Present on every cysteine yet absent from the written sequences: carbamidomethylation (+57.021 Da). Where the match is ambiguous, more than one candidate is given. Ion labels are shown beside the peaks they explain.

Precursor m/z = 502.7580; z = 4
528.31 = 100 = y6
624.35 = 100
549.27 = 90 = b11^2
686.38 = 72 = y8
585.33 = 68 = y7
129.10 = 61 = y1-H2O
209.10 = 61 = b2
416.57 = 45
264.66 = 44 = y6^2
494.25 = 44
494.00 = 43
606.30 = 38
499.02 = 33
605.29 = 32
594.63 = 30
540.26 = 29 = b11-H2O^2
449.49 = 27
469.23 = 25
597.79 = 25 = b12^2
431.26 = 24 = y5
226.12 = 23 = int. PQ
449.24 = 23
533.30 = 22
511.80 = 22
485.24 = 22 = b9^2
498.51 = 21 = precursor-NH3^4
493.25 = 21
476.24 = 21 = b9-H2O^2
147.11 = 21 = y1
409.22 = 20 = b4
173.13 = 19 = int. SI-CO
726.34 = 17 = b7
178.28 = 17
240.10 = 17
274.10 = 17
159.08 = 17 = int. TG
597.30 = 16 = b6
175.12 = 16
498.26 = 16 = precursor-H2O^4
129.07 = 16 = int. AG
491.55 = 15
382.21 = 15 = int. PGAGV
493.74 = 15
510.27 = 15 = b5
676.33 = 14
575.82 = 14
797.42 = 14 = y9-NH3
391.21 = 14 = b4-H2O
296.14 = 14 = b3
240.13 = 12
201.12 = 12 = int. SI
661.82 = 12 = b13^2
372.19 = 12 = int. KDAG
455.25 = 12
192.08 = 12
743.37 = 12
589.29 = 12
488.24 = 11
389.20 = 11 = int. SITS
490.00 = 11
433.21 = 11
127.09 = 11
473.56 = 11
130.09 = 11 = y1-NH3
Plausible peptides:
1. AHSITSEKDAGPQTGPGAGVK: high
Chemical formula: C84H138N26O31
Theoretical neutral mass: 2007.0021 Da
Precursor error: +0.4 ppm
Bond coverage: 14 of 20
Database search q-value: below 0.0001
Organism: Mus musculus
Observed mass: 2007.003 Da
Order taken from the database: A1-H2, K8-D9, A10-G11, G17-V20

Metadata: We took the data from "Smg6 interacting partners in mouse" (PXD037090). Taxon: Mus musculus. Recorded for this sample: material: chromatoid body from testis; genotype: control (Smg6 floxed, Ngn3-Cre negative); extract: DDX4 immunoprecipitation (chromatoid body isolation). The digestion used trypsin. The measurements used LTQ Orbitrap Elite as the mass spectrometer and HCD for fragmentation.